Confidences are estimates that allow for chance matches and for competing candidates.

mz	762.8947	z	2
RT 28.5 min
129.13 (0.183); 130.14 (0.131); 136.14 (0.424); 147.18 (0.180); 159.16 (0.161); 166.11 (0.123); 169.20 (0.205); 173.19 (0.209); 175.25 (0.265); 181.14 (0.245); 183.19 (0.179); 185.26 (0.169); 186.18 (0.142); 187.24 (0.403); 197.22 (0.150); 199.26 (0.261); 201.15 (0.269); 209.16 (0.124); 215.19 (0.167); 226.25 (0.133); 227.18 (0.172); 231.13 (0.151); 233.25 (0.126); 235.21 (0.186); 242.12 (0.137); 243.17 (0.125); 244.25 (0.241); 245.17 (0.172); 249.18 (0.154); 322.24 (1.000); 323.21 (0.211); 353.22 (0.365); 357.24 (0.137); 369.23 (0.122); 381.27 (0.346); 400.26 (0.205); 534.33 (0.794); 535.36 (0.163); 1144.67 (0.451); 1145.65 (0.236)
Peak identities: 175.25 [y1 +R], 322.24 [y2 +F], 534.33 [y4 +PD], 1144.67 [y10], 173.19 [b2 +TA], 244.25 [b3 +A], 381.27 [b4 +H], 226.25 [b3-H2O], 227.18 [b3-NH3], 353.22 [a4], 535.36 [y4 isotope], 1145.65 [y10 isotope]
Best hit: TAAHPVLSVDPDFR
Chance of being right: 0.90
Theoretical neutral mass: 1523.7732 Da | Mass error: +1.1 ppm | Intensity explained: 45% | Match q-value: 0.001 | From protein: Sorting nexin-2 (LOC725492, A0A7M7MH00)

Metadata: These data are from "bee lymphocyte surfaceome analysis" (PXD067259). The origin of the sample is Apis mellifera. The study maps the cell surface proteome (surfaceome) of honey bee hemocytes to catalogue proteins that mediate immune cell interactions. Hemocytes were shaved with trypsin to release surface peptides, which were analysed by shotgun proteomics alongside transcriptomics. Conditions of this sample: material: hemocytes; extract: cell-surface tryptic shaving peptides. The digesting enzyme was trypsin. The peptide ions were fragmented by HCD; the mass spectrometer was Orbitrap Exploris 240. The fragment scans are low resolution (about ±0.5 m/z).